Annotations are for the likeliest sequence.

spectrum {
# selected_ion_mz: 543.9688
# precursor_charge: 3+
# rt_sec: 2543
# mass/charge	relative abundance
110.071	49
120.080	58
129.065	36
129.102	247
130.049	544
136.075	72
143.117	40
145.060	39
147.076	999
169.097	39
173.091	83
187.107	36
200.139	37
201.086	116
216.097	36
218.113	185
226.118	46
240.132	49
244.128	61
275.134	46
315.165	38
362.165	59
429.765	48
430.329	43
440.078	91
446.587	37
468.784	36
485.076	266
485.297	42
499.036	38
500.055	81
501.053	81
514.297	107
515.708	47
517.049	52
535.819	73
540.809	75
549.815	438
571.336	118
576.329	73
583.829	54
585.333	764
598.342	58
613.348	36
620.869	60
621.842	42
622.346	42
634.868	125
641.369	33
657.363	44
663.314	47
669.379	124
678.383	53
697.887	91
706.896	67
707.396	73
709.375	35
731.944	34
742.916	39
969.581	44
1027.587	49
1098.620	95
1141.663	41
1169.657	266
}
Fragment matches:
147.076: y1
585.333: b12^2
130.049: y1-17
549.815: b11^2
1169.657: b12
218.113: y2
634.868: b13^2
669.379: b14-18^2
201.086: b2
514.297: b10^2
1098.620: b11
697.887: b15-18^2
173.091: a2
540.809: b11-18^2
576.329: b12-18^2
707.396: b15^2 iso1
706.896: b15^2
244.128: int(TAA)
362.165: y4
678.383: b14^2
1027.587: b10
275.134: y3
226.118: int(TAA-18)
1141.663: a12
145.060: int(SG)
169.097: int(VS-18)
315.165: int(EKG)
187.107: int(VS)
129.065: y1-18
216.097: int(SGA)
641.369: b6
Match: AEKGVRTLTAAAVSGAQ - 0.99
Modifications: none; Chemical formula: C68H120N22O24; Error: -0.0 ppm; Intensity explained: 69%; Bond coverage: 9 of 16; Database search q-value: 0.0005; Protein: Perilipin-3 (PLIN3, O60664); Residues: 63-79; Observed mass: 1628.885 Da; Order not shown by the fragments: A1-E2, K3-R6, T7-A10

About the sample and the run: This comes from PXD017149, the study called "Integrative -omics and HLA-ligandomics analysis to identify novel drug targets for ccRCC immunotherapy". Biological source: Homo sapiens. Sample details: material: tumor tissue; clinical group: clear cell renal cell carcinoma; extract: HLA class II peptides (Tü39 and L243 immunoprecipitation). The spectra come from peptides that were not subjected to protease digestion. Data were collected with HCD fragmentation on LTQ Orbitrap.